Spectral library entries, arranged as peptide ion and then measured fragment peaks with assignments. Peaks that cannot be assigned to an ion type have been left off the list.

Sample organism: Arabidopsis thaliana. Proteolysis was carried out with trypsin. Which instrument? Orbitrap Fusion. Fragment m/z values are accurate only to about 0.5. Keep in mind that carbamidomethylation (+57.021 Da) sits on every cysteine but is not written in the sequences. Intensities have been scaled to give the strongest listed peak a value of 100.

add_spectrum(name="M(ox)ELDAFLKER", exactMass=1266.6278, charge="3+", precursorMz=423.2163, peaks=[
    (120.27, 66, "imm. F"),
    (175.19, 100, "y1+"),
    (304.24, 42, "y2+"),
    (382.39, 62, "y6++"),
    (432.34, 84, "y3+"),
    (528.37, 39, "y4-NH3+"),
    (545.40, 86, "y4+"),
    (692.47, 25, "y5+"),
    (763.52, 16, "y6+"),
    (878.57, 15, "y7+")
])
How sure: secure

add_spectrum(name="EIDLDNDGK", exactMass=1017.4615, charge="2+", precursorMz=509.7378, peaks=[
    (147.21, 55, "y1+"),
    (186.27, 48, "y2-H2O+"),
    (204.23, 24, "y2+"),
    (215.23, 78, "a2+"),
    (322.27, 25, "y6-H2O++"),
    (340.21, 24, "b3-H2O+"),
    (433.25, 34, "y4+"),
    (500.56, 100, "precursor-H2O++"),
    (548.28, 75, "y5+"),
    (549.34, 20, "y5+ isotope"),
    (661.40, 32, "y6+"),
    (662.43, 18, "y6+ isotope"),
    (759.39, 17, "y7-NH3+"),
    (776.40, 89, "y7+"),
    (777.44, 35, "y7+ isotope")
])
How sure: secure

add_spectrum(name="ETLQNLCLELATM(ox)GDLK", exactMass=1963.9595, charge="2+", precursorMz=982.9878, peaks=[
    (129.12, 32, "y1-H2O+"),
    (213.19, 34, "b2-H2O+"),
    (242.26, 36, "y2-H2O+"),
    (260.24, 28, "y2+"),
    (316.27, 28, "a3+"),
    (326.24, 30, "b3-H2O+"),
    (375.27, 23, "y3+"),
    (432.27, 31, "y4+"),
    (454.35, 28, "b4-H2O+"),
    (472.31, 28, "b4+"),
    (568.33, 25, "b5-H2O+"),
    (569.31, 38, "b5-NH3+"),
    (579.43, 24, "y5+"),
    (680.35, 49, "y6+"),
    (751.52, 54, "y7+"),
    (752.37, 25, "y7+ isotope"),
    (864.54, 34, "y8+"),
    (974.30, 65, "precursor-H2O++"),
    (993.61, 59, "y9+"),
    (1106.80, 56, "y10+"),
    (1107.72, 27, "y10+ isotope"),
    (1266.73, 100, "y11+"),
    (1267.72, 72, "y11+ isotope"),
    (1379.85, 27, "y12+"),
    (1493.84, 30, "y13+"),
    (1494.81, 29, "y13+ isotope")
])
How sure: secure

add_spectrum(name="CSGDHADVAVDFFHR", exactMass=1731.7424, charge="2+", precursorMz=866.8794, peaks=[
    (175.16, 27, "y1+"),
    (557.30, 22, "b5+"),
    (606.43, 26, "y4+"),
    (628.26, 17, "b6+"),
    (657.51, 28, "y11++"),
    (721.40, 20, "y5+"),
    (743.27, 27, "b7+"),
    (858.25, 100, "precursor-H2O++"),
    (891.48, 25, "y7+"),
    (990.57, 21, "y8+"),
    (1012.57, 11, "b10+"),
    (1105.70, 37, "y9+"),
    (1176.72, 18, "y10+"),
    (1313.68, 9, "y11+")
])
How sure: secure

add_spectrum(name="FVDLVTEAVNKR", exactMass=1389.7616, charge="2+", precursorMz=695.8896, peaks=[
    (175.24, 17, "y1+"),
    (219.27, 46, "a2+"),
    (229.24, 11, "b2-H2O+"),
    (247.24, 25, "b2+"),
    (362.29, 65, "b3+"),
    (363.33, 10, "b3+ isotope"),
    (409.55, 9, "y7++"),
    (417.38, 10, "y3+"),
    (447.37, 20, "a4+"),
    (475.36, 32, "b4+"),
    (476.39, 10, "b4+ isotope"),
    (515.59, 23, "y9++"),
    (573.12, 46, "y10++"),
    (574.37, 16, "b5+"),
    (587.46, 26, "y5+"),
    (622.57, 17, "y11++"),
    (716.45, 22, "y6+"),
    (717.49, 9, "y6+ isotope"),
    (817.54, 100, "y7+"),
    (818.53, 40, "y7+ isotope"),
    (916.59, 58, "y8+"),
    (917.63, 24, "y8+ isotope"),
    (1029.63, 19, "y9+"),
    (1030.69, 10, "y9+ isotope"),
    (1144.70, 48, "y10+"),
    (1145.68, 34, "y10+ isotope")
])
How sure: secure

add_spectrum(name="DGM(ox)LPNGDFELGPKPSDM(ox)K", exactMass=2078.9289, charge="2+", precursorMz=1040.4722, peaks=[
    (147.20, 13, "y1+"),
    (294.22, 45, "y2+"),
    (320.15, 77, "b3+"),
    (575.37, 14, "y5-H2O+"),
    (593.38, 38, "y5+"),
    (594.34, 15, "y5+ isotope"),
    (632.83, 18, "y11++"),
    (793.08, 27, "b15++"),
    (824.65, 100, "y15++"),
    (875.55, 43, "y8+"),
    (876.52, 29, "y8+ isotope"),
    (1031.84, 90, "precursor-H2O++"),
    (1205.62, 15, "b11+"),
    (1264.73, 19, "y11+"),
    (1648.00, 12, "y15+"),
    (1649.09, 13, "y15+ isotope")
])
How sure: secure